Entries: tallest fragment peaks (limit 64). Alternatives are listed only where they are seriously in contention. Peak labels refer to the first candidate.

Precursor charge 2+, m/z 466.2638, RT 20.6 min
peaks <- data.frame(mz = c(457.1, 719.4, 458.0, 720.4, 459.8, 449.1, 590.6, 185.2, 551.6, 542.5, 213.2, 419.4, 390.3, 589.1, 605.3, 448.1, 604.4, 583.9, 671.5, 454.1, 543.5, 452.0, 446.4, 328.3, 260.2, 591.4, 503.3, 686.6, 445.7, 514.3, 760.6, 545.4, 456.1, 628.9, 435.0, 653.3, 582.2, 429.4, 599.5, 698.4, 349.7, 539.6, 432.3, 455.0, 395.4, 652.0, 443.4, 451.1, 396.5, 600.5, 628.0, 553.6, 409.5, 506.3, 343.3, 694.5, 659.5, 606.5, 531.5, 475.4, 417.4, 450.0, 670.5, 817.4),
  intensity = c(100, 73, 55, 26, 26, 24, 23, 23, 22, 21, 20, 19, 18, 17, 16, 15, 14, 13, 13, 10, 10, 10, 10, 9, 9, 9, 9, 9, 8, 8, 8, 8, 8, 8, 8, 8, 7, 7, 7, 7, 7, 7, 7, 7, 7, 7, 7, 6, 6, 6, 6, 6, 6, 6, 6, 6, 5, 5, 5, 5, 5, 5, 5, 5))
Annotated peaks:
  390.3 y(3) +SQR
  503.3 y(4) +L
  604.4 y(5) +T
  719.4 y(6) +D
  213.2 b(2) +LV
  328.3 b(3) +D
  429.4 b(4) +T
  542.5 b(5) +L
  185.2 a(2)
  457.1 p-18^2
  543.5 b(5) isotope
  720.4 y(6) isotope
Match: LVDTLSQR
Confidence in the match: very strong, 99%
Other candidates: none found
Mods: none; Chemical formula: C39H70N12O14; Calculated mass: 930.5134 Da; Error: -0.4 ppm; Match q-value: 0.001; Measured neutral mass: 930.513 Da; Order not shown by the fragments: L1-V2, S6-R8

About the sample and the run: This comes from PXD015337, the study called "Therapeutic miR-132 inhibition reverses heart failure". Biological source: Rattus norvegicus. Enzyme used for proteolysis: trypsin. Instrument | Orbitrap Fusion Lumos. The fragment scans are low resolution (about ±0.5 m/z).